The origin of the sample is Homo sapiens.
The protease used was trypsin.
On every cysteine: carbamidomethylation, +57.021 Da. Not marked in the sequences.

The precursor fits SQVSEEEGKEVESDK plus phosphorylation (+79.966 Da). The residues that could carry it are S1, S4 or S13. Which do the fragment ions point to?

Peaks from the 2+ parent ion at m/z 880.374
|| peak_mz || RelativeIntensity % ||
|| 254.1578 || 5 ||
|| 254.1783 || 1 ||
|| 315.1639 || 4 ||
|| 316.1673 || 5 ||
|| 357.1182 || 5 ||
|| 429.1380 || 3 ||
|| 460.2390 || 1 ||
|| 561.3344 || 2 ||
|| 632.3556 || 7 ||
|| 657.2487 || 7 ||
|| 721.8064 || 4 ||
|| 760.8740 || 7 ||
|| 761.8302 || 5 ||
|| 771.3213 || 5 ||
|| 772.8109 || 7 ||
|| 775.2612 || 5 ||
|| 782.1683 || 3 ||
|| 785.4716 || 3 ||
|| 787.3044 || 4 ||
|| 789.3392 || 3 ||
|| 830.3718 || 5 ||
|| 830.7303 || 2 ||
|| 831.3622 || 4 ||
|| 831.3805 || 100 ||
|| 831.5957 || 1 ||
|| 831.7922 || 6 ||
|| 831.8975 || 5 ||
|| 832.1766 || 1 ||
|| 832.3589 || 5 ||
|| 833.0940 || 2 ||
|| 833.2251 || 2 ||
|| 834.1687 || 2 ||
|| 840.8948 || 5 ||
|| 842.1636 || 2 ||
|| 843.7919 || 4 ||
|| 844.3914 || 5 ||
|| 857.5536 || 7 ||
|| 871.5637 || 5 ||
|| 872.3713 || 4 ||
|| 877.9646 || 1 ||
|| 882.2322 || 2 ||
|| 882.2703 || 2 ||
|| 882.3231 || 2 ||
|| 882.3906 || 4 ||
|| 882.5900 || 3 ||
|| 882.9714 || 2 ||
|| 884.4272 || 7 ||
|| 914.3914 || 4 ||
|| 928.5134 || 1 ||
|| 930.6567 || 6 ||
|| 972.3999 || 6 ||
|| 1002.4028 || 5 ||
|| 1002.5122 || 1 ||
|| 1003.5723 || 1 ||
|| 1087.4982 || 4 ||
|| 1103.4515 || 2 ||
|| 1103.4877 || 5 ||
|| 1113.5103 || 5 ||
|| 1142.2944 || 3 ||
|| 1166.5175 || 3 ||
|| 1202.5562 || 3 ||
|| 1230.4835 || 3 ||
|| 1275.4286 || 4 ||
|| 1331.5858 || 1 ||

Answer: S13 (SQVSEEEGKEVES(ph)DK). Modification at S13 explains y5 at 657.2487, y7 at 914.3914 and b10 at 1103.4877; modification at S4 does not. The ion evidence from y5 at 657.2487, y13++ at 772.8109 and b10 at 1103.4877 matches a modified S13 and not a modification on S1.

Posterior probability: 0.99
Ion assignments:
b3: 315.1639
y3: 429.1380
y5: 657.2487
b7-H2O: 771.3213
y13++: 772.8109
b7: 789.3392
precursor-H3PO4++: 831.3805
y7: 914.3914
b10: 1103.4877
b11: 1202.5562
b12: 1331.5858